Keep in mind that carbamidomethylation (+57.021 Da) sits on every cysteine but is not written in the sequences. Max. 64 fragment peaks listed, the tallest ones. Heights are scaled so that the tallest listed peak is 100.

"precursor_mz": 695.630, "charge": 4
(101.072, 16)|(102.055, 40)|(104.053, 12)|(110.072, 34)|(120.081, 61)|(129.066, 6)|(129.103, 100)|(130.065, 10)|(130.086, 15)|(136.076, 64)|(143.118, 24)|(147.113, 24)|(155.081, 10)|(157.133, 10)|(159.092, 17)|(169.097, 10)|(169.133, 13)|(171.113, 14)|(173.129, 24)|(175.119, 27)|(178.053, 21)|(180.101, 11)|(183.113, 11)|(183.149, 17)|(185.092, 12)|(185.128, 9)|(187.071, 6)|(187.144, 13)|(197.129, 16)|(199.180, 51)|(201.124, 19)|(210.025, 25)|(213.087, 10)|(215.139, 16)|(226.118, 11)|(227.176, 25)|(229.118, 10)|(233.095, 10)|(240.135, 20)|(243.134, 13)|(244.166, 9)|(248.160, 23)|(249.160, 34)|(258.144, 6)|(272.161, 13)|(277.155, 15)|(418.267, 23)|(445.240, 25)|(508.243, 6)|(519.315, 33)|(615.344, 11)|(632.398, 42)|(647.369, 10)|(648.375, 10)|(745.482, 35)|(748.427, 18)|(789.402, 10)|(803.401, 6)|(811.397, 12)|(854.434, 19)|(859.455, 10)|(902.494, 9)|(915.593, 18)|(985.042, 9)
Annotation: 147.113: y1, 248.160: y2, 418.267: y4, 519.315: y5, 632.398: y6, 745.482: y7, 915.593: y9, 277.155: b2, 647.369: b5, 748.427: b6, 811.397: b14^2, 129.103: y1-H2O, 130.086: y1-NH3, 201.124: y4-NH3^2, 249.160: a2, 272.161: LTG internal, 102.055: imm(E), 104.053: imm(M), 136.076: imm(Y), 648.375: b5 M+1
Call: YIEKLTNEMKEAGNLEGILLTGLTK via the M+1 peak (very likely)
Modifications: none; Chemical formula: C123H208N30O40S; Monoisotopic mass: 2777.4885 Da; Share of listed intensity explained: 44%; Backbone bonds with an ion: 11 of 24; Protein match: GATOR2 complex protein MIOS (MIOS, Q9NXC5); Position in protein: 632-656; Protein's organism: Homo sapiens; Precursor neutral mass: 2778.491 Da (M+1 peak)

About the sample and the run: The sample was prepared from Homo sapiens. Sample details: material: peripheral blood mononuclear cells; treatment: inflammatory stimulation; extract: nuclear proteins; method: Q Exactive LC-MS/MS. The digest was prepared with trypsin. Tandem mass spectra were obtained by HCD.